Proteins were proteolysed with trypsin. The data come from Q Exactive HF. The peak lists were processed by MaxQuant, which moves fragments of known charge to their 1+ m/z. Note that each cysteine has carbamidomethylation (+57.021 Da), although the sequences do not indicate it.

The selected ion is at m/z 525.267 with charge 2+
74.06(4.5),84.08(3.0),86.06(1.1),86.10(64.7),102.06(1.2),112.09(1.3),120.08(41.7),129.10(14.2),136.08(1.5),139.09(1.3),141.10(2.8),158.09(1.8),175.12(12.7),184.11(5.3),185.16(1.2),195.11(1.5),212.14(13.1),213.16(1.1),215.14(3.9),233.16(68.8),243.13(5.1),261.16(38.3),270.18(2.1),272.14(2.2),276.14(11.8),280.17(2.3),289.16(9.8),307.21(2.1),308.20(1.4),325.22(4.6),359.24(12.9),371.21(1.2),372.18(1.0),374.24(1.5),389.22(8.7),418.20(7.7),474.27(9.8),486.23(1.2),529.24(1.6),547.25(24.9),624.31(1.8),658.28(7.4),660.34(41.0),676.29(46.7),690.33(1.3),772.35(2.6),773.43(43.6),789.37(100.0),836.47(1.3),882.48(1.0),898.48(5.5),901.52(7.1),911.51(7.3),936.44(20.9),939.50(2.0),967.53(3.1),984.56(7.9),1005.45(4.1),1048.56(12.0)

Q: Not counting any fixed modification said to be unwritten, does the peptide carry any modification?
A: No modifications to list.

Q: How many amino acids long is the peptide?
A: The peptide has 8 residues.

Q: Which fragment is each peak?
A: 175.12 = y1, 289.16 = y2, 418.20 = y3, 547.25 = y4, 676.29 = y5, 789.37 = y6, 936.44 = y7, 261.16 = b2, 374.24 = b3, 158.09 = y1-NH3, 272.14 = y2-NH3, 529.24 = y4-H2O, 658.28 = y5-H2O, 772.35 = y6-NH3, 233.16 = a2, 215.14 = int LE-CO, 243.13 = int LE, 372.18 = int LEE, 86.10 = imm L/I, 102.06 = imm E, 112.09 = imm R-NH3, 120.08 = imm F

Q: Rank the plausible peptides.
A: LFLEEENR
Chance of being right: 0.99

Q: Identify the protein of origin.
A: Thermosome subunit (ths, A0A2K5ANY4), residues 272 to 279.

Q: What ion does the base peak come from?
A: At m/z 789.37: y6, corresponding to the last 6 residues (LEEENR), charge 1+.

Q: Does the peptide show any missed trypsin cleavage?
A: There are none.